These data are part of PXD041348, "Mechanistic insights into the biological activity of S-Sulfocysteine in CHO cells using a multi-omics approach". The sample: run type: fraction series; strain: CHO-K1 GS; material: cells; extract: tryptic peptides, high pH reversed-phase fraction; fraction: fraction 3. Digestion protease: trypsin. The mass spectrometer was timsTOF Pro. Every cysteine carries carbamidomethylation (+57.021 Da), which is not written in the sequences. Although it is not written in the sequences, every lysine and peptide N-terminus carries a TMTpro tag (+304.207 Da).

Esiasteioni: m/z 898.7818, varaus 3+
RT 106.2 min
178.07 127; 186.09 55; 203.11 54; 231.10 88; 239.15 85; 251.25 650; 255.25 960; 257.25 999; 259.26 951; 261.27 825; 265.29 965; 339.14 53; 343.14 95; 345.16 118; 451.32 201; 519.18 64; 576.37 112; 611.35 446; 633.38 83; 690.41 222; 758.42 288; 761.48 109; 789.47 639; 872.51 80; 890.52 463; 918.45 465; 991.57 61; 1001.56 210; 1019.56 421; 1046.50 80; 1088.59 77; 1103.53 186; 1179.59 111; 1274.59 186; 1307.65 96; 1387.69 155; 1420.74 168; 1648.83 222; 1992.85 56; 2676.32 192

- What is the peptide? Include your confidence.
  GTLGGVTECQLGNGQCFCK (confidence 99%)

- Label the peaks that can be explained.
  y1 (451.32); internal TECQ (519.18); b3 (576.37); y2 (611.35); b4 (633.38); b5 (690.41); y3 (758.42); a6 (761.48); b6 (789.47); b7-H2O (872.51); b7 (890.52); y4 (918.45); a8 (991.57); b8-H2O (1001.56); b8 (1019.56); y5 (1046.50); y6 (1103.53); b9 (1179.59); y8 (1274.59); b10 (1307.65); y9 (1387.69); b11 (1420.74); b14 (1648.83)

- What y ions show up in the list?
  y1, y2, y3, y4, y5, y6, y8 and y9.

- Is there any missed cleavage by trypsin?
  Count: 0.

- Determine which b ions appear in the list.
  b3, b4, b5, b6, b7, b8, b9, b10, b11 and b14.

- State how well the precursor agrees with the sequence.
  A theoretical m/z of 898.7813 puts the error at +0.6 ppm.